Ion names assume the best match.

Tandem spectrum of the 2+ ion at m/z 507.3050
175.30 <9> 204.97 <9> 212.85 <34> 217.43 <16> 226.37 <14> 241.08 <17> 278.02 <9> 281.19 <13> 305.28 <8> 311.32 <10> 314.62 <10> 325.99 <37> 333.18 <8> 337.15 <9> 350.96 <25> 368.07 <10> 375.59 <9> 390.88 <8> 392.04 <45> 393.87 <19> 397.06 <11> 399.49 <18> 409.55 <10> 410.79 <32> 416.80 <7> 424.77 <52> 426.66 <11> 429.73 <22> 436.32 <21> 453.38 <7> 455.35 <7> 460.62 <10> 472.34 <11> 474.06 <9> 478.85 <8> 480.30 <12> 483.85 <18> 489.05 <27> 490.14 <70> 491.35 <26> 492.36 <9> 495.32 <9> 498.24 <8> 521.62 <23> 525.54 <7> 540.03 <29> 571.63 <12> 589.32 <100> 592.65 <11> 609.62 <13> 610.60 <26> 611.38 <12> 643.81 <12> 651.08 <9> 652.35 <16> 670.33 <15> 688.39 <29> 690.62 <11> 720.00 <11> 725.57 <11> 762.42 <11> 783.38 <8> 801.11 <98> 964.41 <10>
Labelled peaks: 212.85 b2; 325.99 b3; 474.06 y4; 498.24 precursor-H2O 2+; 540.03 b5; 589.32 y5; 783.38 y7-H2O; 801.11 y7
Possible identities:
* VLLVDADLR [99%]
Modified residues: none | Theoretical neutral mass: 1012.5917 Da | Mass error: +3.7 ppm | Share of listed intensity explained: 27% | Backbone bonds with an ion: 4 of 8 | Observed mass: 1012.595 Da

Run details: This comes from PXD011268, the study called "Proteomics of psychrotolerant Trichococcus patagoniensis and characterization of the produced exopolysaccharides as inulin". The material is from Trichococcus patagoniensis. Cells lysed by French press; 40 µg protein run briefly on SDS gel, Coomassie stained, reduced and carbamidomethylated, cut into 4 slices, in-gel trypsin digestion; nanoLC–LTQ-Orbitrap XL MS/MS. Conditions of this sample: strain: DSM 18806T; material: cells; treatment: growth at 30 °C; extract: French press lysate, in-gel tryptic digest; fraction: gel slice c. The protease here was trypsin. Peptide fragmentation: CID. Fragment m/z values are accurate only to about 0.5.